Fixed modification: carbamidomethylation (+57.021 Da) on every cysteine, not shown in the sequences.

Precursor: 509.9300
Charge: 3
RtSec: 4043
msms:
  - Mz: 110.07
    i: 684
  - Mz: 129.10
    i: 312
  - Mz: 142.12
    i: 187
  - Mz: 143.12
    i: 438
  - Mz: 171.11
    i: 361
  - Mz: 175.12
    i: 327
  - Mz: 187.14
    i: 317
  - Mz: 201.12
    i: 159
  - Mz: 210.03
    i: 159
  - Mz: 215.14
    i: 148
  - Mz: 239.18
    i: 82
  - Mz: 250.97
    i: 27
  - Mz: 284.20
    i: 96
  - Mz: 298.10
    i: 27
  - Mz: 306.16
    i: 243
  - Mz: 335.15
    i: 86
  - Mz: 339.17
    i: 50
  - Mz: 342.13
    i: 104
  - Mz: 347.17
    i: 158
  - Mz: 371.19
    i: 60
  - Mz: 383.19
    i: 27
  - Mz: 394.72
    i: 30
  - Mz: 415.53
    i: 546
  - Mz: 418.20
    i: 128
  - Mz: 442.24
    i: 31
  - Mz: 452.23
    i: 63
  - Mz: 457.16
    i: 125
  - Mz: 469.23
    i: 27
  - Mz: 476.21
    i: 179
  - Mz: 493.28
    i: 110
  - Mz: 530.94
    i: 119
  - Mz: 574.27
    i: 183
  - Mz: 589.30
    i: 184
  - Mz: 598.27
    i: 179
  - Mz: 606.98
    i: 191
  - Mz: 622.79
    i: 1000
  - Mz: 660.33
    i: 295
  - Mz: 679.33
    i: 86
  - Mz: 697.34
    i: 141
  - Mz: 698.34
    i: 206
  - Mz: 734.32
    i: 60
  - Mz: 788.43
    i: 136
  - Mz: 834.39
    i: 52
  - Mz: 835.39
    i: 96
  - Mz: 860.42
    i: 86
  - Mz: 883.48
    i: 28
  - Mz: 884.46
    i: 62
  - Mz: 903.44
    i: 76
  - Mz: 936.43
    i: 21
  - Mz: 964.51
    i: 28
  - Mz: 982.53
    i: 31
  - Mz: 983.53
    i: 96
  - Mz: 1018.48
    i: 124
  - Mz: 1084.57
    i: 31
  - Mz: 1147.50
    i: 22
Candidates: {"GLLPEDDKAIEGDR": 0.90}
Elemental formula: C64H106N18O25; Monoisotopic mass: 1526.7577 Da; Mass error: +6.9 ppm; Bonds covered: 11 of 13; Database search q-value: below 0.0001; Order not fixed by the main ion series: G1-L2, G12-D13
Identified fragments: 143.12 [a2], 171.11 [b2], 175.12 [y1], 284.20 [b3], 342.13 [int(PED)], 347.17 [y3], 371.19 [int(AIEG)], 394.72 [y7²⁺], 415.53 [y11³⁺], 452.23 [y8²⁺], 457.16 [int(PEDD)], 476.21 [y4], 574.27 [y10²⁺], 589.30 [y5], 622.79 [y11²⁺], 660.33 [y6], 679.33 [y12²⁺], 788.43 [y7], 1018.48 [y9]

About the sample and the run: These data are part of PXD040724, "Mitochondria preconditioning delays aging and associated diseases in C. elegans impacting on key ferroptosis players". Sampled organism(s): Caenorhabditis elegans. Sample conditions: material: whole worms; extract: tryptic digest of worm lysate. Enzyme used for proteolysis: trypsin. Source instrument: Q Exactive.